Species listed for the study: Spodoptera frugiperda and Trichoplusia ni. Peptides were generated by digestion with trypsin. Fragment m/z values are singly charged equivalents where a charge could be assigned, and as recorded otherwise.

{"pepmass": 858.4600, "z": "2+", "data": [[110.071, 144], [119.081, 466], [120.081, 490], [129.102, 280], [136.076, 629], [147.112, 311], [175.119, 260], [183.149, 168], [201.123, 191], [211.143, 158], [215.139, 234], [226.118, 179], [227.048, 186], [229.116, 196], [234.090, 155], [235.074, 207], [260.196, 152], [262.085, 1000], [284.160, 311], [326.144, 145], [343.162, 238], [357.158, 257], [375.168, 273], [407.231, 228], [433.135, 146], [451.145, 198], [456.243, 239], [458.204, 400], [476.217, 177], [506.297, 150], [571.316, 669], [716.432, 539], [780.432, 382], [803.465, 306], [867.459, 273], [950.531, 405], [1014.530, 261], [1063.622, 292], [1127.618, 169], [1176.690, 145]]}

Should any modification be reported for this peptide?
Yes; carbamidomethylation on C2 and oxidation on M12.

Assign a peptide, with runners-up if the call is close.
{"TC(+57.02)LTLLFSPLYM(+15.99)LK": "near certain"}

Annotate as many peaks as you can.
147.112 → y1
260.196 → y2
407.231 → y3
780.432 → y6
867.459 → y7
1014.530 → y8
1127.618 → y9
262.085 → b2
375.168 → b3
476.217 → b4
129.102 → y1-H2O
506.297 → y4-CH4SO
716.432 → y6-CH4SO
803.465 → y7-CH4SO
950.531 → y8-CH4SO
1063.622 → y9-CH4SO
357.158 → b3-H2O
458.204 → b4-H2O
234.090 → a2
183.149 → internal PL-CO
211.143 → internal PL
215.139 → internal LT
120.081 → imm. F
136.076 → imm. Y

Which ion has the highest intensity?
The m/z 262.085 peak is b2, meaning the first 2 residues (TC), charge 1+.

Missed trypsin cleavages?
None.

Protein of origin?
Fanconi anemia group I protein homolog isoform X1 (LOC118264521, A0A9R0F3L4, Spodoptera frugiperda), residues 967 to 980 (not unique: other genes encoding it, 2).